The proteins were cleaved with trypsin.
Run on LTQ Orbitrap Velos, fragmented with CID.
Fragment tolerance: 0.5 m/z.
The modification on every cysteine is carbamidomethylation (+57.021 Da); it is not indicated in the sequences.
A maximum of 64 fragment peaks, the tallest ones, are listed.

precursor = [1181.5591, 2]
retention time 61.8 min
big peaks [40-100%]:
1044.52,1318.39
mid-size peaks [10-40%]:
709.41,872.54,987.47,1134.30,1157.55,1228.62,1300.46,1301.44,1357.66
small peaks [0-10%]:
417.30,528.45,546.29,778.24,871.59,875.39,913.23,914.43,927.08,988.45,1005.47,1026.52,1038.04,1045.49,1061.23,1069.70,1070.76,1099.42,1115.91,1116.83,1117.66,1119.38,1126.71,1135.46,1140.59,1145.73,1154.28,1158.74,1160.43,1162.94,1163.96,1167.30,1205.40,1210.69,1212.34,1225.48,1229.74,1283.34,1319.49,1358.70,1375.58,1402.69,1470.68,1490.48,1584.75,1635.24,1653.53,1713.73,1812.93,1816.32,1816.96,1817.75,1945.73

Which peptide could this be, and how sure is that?
TADYVVENLEALGDYYEIER
Conf.: near certain

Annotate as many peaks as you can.
y8 (1044.52), b12 (1318.39), y9 (1157.55), y10 (1228.62), y11 (1357.66), b12-H2O (1300.46), y7 or b9-H2O (987.47), y5 (709.41), b10 (1134.30), y6 (872.54), b12-H2O iso1 (1301.44), b9 (1005.47), b13 (1375.58), y14 (1713.73), b17 (1945.73), y4 (546.29), b16 (1816.96), y8 iso1 (1045.49), b11 (1205.40), y13 (1584.75), y15 (1812.93), y3 (417.30), b12 iso1 (1319.49), y12 (1470.68), y10 iso1 (1229.74), y10-H2O (1210.69), y8-H2O (1026.52), y9 iso1 (1158.74), b8-NH3 (875.39), y17++ (1038.04), b10 iso1 (1135.46), y9-NH3 (1140.59), b7 (778.24)

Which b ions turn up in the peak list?
b7, b9, b10, b11, b12, b13, b16 and b17.

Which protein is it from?
Peptide hydrolase (HYQ45_011576, A0A8I2ZDW7), residues 72 to 91; it is shared, with other genes numbering 3.

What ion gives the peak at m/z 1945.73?
m/z 1945.73 = b17; the first 17 residues (TADYVVENLEALGDYYE), charge 1+.

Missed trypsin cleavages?
No site was missed.